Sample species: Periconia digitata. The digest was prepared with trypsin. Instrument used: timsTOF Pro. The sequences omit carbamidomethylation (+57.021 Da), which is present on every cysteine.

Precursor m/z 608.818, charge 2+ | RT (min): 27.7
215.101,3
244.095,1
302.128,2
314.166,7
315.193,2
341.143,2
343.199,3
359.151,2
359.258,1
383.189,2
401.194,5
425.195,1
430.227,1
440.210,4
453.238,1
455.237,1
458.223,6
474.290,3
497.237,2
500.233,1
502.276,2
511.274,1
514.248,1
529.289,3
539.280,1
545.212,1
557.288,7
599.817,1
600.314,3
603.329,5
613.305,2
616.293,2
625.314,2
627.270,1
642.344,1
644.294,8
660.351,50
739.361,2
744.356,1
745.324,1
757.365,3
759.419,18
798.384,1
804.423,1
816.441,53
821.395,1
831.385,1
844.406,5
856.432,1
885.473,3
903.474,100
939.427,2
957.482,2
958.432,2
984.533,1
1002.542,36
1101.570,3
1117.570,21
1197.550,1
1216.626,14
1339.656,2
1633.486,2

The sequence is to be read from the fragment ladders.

For the precursor at m/z 608.818 in charge state 2+, the neutral mass is 1215.621 Da.

The y-ion series, read from the C-terminus, with a start of 19.018 (water plus a proton):
y? 359.258: +340.240 = an unresolved gap
y? 474.290: +115.032 = D
y? 603.329: +129.039 = E
y? 660.351: +57.022 = G
y? 759.419: +99.068 = V
y? 816.441: +57.022 = G
y? 903.474: +87.033 = S
y? 1002.542: +99.068 = V
y? 1117.570: +115.028 = D
Last y -> MH+ (whole peptide): 99.06 = V

From the N-terminus, the b series, with one proton (1.007) as its origin:
b2 215.101: +214.094 = a gap that fits D + V (order open)
b3 314.166: +99.065 = V
b4 401.194: +87.028 = S
b5 458.223: +57.029 = G
b6 557.288: +99.065 = V

These singly charged ions give only part of the sequence: VDVSGVGED[340.240].

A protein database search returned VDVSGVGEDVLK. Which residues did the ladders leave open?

340.240: VLK, 340.247 by calculation
Its calculated mass is 1215.635 Da, and the precursor gives 1215.621.

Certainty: very high
Marked peaks: b2 at 215.101 | b3 at 314.166 | DVSG internal at 359.151 | y3 at 359.258 | b4-H2O at 383.189 | b4 at 401.194 | a5 at 430.227 | b5-H2O at 440.210 | b5 at 458.223 | y4 at 474.290 | b6-H2O at 539.280 | b6 at 557.288 | prec-H2O 2+ at 599.817 | prec-NH3 2+ at 600.314 | y5 at 603.329 | y6-H2O at 642.344 | y6 at 660.351 | y7 at 759.419 | y8 at 816.441 | y9-H2O at 885.473 | y9 at 903.474 | b10-H2O at 939.427 | y10-H2O at 984.533 | y10 at 1002.542 | y11 at 1117.570 | prec at 1216.626